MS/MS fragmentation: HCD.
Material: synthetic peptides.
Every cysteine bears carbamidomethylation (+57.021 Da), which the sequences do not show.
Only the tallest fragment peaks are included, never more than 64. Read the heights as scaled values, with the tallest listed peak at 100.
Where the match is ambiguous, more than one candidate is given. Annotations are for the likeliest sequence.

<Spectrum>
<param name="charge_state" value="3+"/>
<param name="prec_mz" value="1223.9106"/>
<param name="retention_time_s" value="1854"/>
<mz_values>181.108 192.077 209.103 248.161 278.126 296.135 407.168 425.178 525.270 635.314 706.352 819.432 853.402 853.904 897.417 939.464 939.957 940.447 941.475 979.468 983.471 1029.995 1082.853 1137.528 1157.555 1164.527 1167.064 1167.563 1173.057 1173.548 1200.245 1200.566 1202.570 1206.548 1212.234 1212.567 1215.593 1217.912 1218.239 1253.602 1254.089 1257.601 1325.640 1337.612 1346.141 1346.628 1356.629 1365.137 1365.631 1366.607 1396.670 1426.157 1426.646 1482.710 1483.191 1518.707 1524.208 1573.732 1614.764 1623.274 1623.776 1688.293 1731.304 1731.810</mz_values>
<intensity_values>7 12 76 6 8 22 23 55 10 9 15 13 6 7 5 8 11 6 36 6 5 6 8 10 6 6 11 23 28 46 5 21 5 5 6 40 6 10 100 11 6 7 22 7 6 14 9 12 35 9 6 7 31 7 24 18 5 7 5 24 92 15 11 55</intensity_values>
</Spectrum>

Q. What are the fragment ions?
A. 248.161 [y2], 525.270 [y4], 941.475 [y8], 1157.555 [y10], 1325.640 [y12], 1396.670 [y13], 939.464 [y18(2+)], 1167.064 [y22(2+)], 1202.570 [y23(2+)], 1346.141 [y26(2+)], 1426.157 [y27(2+)], 1482.710 [y28(2+)], 1623.274 [y31(2+)], 1731.304 [y33(2+)], 209.103 [b2], 296.135 [b3], 425.178 [b4], 635.314 [b6], 706.352 [b7], 819.432 [b8], 979.468 [b9], 1337.612 [b13], 853.402 [b16(2+)], 1137.528 [b22(2+)], 1173.057 [b23(2+)], 1365.137 [b27(2+)], 1614.764 [y31-17(2+)], 278.126 [b3-18], 407.168 [b4-18], 1573.732 [b15-17], 1164.527 [b23-17(2+)], 1212.567 [b24-18(2+)], 1356.629 [b27-17(2+)], 181.108 [a2], 1217.912 [precursor-18(3+)], 1218.239 [precursor-17(3+)], 853.904 [b16(2+) 13C], 939.957 [y18(2+) 13C], 1167.563 [y22(2+) 13C], 1365.631 [b27(2+) 13C]

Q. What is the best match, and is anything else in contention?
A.
  AHSEPLALCGETAPRDSPPASEAPASEPGYVNYTK, 99%

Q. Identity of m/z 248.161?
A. m/z 248.161, ion y2, the last 2 residues (TK), charge 1+.

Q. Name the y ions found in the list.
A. y2, y4, y8, y10, y12, y13, y18, y22, y23, y26, y27, y28, y31 and y33.

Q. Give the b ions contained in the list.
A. b2, b3, b4, b6, b7, b8, b9, b13, b16, b22, b23 and b27.

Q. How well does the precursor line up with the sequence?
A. The error is +1.3 ppm, given a calculated m/z of 1223.9090.